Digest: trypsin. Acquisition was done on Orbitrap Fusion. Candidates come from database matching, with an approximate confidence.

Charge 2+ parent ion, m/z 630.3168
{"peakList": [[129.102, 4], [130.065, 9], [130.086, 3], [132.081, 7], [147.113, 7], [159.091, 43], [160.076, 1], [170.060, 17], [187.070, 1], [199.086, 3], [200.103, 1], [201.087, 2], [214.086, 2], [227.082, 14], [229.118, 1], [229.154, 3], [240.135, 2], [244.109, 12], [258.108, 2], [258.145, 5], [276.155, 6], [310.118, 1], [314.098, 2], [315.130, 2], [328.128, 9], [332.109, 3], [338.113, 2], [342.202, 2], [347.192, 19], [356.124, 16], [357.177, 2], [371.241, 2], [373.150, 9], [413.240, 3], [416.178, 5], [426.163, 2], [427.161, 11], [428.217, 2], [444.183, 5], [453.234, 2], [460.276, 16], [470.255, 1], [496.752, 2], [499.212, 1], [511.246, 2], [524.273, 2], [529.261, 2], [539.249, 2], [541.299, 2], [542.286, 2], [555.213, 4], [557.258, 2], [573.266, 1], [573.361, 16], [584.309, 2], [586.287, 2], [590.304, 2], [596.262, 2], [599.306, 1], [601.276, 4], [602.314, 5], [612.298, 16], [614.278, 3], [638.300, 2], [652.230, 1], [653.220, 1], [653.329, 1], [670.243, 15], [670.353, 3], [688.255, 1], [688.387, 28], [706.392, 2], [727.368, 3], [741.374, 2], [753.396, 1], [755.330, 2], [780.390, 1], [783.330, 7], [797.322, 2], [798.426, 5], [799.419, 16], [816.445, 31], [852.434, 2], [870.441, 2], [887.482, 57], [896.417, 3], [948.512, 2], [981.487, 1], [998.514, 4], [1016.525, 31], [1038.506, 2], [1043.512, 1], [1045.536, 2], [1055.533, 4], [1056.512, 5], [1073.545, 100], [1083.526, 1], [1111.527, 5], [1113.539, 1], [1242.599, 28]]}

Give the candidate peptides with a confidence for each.
WGEAQDLLAEK (99%)

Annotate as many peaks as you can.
[(129.10, "y1-H2O"), (130.09, "y1-NH3"), (147.11, "y1"), (159.09, "immonium W"), (187.07, "int GE"), (200.10, "int AQ"), (201.09, "int EA"), (229.12, "int DL"), (244.11, "b2"), (258.11, "int GEA"), (258.15, "y2-H2O"), (276.16, "y2"), (315.13, "int AQD"), (342.20, "int DLL"), (347.19, "y3"), (357.18, "int QDL"), (373.15, "b3"), (413.24, "int DLLA"), (428.22, "int AQDL"), (444.18, "b4"), (460.28, "y4"), (573.36, "y5"), (670.24, "b6-NH3"), (688.39, "y6"), (783.33, "b7-NH3"), (799.42, "y7-NH3"), (816.45, "y7"), (887.48, "y8"), (896.42, "b8-NH3"), (998.51, "y9-H2O"), (1016.53, "y9"), (1055.53, "y10-H2O"), (1056.51, "y10-NH3"), (1073.55, "y10")]